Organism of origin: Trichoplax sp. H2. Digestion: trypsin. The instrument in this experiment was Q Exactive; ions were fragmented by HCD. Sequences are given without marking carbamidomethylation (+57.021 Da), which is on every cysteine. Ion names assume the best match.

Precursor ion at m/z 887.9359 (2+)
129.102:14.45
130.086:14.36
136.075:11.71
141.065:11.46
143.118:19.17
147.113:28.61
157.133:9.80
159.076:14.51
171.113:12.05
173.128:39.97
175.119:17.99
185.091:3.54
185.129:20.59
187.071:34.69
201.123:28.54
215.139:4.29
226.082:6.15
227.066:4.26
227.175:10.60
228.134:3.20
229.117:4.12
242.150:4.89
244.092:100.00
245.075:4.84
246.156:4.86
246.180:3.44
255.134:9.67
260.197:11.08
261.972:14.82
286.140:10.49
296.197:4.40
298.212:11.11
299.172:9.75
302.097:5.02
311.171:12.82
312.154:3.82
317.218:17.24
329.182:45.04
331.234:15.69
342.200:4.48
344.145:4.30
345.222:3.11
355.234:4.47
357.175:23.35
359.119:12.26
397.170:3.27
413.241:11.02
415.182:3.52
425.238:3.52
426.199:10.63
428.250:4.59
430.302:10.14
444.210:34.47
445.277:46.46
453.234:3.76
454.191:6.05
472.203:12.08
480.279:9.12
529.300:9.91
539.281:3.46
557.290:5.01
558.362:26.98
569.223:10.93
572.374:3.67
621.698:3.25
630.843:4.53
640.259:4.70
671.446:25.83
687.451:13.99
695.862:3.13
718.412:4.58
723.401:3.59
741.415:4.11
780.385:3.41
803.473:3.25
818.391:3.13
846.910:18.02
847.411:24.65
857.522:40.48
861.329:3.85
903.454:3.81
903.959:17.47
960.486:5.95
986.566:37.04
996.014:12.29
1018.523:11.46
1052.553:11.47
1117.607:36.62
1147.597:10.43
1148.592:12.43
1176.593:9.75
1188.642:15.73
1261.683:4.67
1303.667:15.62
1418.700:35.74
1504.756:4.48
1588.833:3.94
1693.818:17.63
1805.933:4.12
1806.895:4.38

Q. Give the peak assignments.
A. 147.113 -> y1 +K, 260.197 -> y2 +L, 331.234 -> y3 +A, 445.277 -> y4 +N, 558.362 -> y5 +I, 671.446 -> y6 +L, 857.522 -> y7 +W, 986.566 -> y8 +E, 1117.607 -> y9 +M, 1188.642 -> y10 +A, 1303.667 -> y11 +D, 1418.700 -> y12 +D, 187.071 -> b2 +GE, 244.092 -> b3 +G, 357.175 -> b4 +L, 472.203 -> b5 +D, 129.102 -> y1-18, 130.086 -> y1-17, 428.250 -> y4-17, 226.082 -> b3-18, 454.191 -> b5-18, 569.223 -> b6-18, 640.259 -> b7-18, 159.076 -> a2, 329.182 -> a4, 444.210 -> a5, 143.118 -> int GL-28, 157.133 -> int AL-28, 171.113 -> int GL, 185.129 -> int AL, 201.123 -> int LD-28, 227.175 -> int LI, 228.134 -> int IN, 229.117 -> int LD, 286.140 -> int GLD, 299.172 -> int INA, 302.097 -> int DDA, 344.145 -> int LDD, 415.182 -> int EGLD

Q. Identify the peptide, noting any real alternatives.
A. GEGLDDAMEWLINALK, 99%